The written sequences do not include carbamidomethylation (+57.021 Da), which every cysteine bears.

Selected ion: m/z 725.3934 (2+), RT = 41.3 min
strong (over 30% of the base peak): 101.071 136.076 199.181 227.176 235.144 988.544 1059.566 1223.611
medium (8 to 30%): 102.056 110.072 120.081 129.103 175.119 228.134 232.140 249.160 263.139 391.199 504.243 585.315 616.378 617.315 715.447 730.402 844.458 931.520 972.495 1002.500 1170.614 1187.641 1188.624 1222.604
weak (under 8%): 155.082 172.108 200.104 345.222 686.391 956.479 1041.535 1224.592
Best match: YVQAGSEVSALLGR (99%)
Modifications: none; Molecular formula: C63H104N18O21; Error: +6.8 ppm; Matched intensity: 62%; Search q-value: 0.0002
Ion assignments: 101.071 -> immonium Q; 102.056 -> immonium E; 136.076 -> immonium Y; 172.108 -> int QA-28; 175.119 -> y1; 199.181 -> int LL-28; 200.104 -> int QA; 227.176 -> int LL; 228.134 -> int VQ; 232.140 -> y2; 235.144 -> a2; 263.139 -> b2; 345.222 -> y3; 391.199 -> b3; 585.315 -> y12-18^2; 616.378 -> y6; 715.447 -> y7; 931.520 -> y9; 988.544 -> y10; 1170.614 -> y12-17; 1187.641 -> y12

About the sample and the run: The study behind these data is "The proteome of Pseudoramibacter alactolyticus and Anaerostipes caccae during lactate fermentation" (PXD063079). Organisms in this study: Anaerostipes caccae and Pseudoramibacter alactolyticus. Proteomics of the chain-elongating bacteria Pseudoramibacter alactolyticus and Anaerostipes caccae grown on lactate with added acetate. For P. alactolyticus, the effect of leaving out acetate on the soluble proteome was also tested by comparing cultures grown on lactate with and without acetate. The sample: material: cells; time: mid-exponential phase. Enzyme: trypsin. Acquisition details: instrument Q Exactive, fragmentation HCD.